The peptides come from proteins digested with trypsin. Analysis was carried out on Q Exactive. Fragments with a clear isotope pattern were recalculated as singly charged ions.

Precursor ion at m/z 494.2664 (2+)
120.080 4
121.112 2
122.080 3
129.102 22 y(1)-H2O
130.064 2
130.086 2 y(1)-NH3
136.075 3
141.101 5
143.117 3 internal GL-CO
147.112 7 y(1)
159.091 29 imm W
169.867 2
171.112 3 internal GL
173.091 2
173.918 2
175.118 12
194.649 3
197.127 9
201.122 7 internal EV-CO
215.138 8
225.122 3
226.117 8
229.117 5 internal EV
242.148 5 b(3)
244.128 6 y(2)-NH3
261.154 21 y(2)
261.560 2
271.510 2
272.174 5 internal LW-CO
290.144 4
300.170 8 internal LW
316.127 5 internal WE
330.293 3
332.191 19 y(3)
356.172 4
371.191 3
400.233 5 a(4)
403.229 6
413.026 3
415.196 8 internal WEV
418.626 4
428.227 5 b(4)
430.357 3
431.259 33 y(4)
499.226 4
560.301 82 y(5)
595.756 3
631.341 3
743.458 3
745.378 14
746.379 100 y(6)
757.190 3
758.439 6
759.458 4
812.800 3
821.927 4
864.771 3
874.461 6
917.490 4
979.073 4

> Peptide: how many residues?
The peptide is 9 residues long.

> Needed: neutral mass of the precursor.
A neutral mass of 986.518 Da follows from (m/z − 1.00728) × 2.

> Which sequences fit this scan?
AGLWEVANK, probability 0.99

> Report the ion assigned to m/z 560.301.
The signal at m/z 560.301 corresponds to y(5), namely the last 5 residues (EVANK), charge 1+.

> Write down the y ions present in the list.
y1, y2, y3, y4, y5 and y6.

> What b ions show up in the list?
b3 and b4.